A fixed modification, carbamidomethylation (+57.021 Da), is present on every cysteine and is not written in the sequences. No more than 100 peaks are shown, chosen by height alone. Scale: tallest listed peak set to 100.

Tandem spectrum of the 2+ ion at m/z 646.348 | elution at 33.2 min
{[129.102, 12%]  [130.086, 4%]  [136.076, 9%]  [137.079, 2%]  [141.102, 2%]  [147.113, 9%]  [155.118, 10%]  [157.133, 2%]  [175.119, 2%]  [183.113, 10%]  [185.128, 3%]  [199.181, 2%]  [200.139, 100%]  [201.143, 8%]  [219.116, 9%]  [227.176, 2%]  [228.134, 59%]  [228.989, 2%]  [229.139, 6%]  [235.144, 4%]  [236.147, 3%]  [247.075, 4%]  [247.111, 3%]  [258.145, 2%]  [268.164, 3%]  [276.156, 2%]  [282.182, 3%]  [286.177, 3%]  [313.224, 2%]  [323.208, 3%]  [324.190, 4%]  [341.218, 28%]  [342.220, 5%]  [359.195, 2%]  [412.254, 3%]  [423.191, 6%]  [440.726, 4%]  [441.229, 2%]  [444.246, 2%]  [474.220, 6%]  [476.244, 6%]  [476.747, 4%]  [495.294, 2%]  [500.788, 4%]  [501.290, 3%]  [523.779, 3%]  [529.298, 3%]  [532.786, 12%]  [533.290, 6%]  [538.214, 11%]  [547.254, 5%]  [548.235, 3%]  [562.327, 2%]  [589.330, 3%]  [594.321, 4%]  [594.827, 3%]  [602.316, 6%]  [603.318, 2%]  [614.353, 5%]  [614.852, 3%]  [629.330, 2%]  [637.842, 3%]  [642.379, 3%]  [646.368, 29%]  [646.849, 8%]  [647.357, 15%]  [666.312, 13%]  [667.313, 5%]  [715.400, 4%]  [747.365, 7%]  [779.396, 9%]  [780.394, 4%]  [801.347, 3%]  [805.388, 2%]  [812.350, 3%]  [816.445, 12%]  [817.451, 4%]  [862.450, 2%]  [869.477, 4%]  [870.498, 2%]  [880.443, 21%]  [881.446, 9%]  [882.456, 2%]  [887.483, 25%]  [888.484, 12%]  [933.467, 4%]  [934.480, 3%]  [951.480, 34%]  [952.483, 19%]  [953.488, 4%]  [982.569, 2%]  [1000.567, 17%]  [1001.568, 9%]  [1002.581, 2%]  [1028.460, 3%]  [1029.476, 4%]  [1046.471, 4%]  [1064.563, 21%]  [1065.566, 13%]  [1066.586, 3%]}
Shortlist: {"NLLATIKDM[+15.9949]EK": "very strong"}
Formula: C55H98N14O19S
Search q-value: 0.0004
Measured neutral mass: 1290.681 Da
Stretches of unproven order: none
Fragment assignments: a2 (200.139) | b2 (228.134) | y8 (951.480) | b3 (341.218) | y8-CH4SO (887.483) | y9 (1064.563) | y7 (880.443) | y8 isotope (952.483) | y9-CH4SO (1000.567) | y5 (666.312) | y9 isotope (1065.566) | y9 2+ (532.786) | y7-CH4SO (816.445) | y8-CH4SO isotope (888.484) | y1-H2O (129.102) | y4 (538.214) | y7 isotope (881.446) | y6 (779.396) | y9-CH4SO isotope (1001.568) | y1 (147.113) | a2 isotope (201.143) | y8 2+ (476.244) | y3 (423.191) | b2 isotope (229.139) | y9 2+ isotope (533.290) | y4-CH4SO (474.220) | y5-CH4SO (602.316) | precursor-CH4SO 2+ (614.353) | b3 isotope (342.220) | y5 isotope (667.313) | y7-CH4SO isotope (817.451) | y6-CH4SO (715.400) | y8 2nd isotope (953.488) | y9-CH4SO 2+ (500.788) | y1-NH3 (130.086) | y8-H2O (933.467) | y7 2+ (440.726) | y6 isotope (780.394) | b3-NH3 (324.190) | y8 2+ isotope (476.747) | y9-H2O 2+ (523.779) | precursor-CH4SO 2+ isotope (614.852) | b4 (412.254) | b3-H2O (323.208) | y9-CH4SO 2+ isotope (501.290) | int LAT (286.177) | int LAT-H2O (268.164) | int LA (185.128) | precursor-NH3 2+ (637.842) | y10 2+ (589.330) | b5-H2O (495.294) | y8-CH4SO 2+ (444.246) | a3 (313.224) | int LL-CO (199.181) | y7 2+ isotope (441.229) | y3-CH4SO (359.195) | y2-H2O (258.145) | int LA-CO (157.133) | int LL (227.176) | y2 (276.156) | y5-CH4SO isotope (603.318) | y7 2nd isotope (882.456)

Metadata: For digestion, trypsin was used. Recorded with HCD fragmentation (instrument: Orbitrap Exploris 480).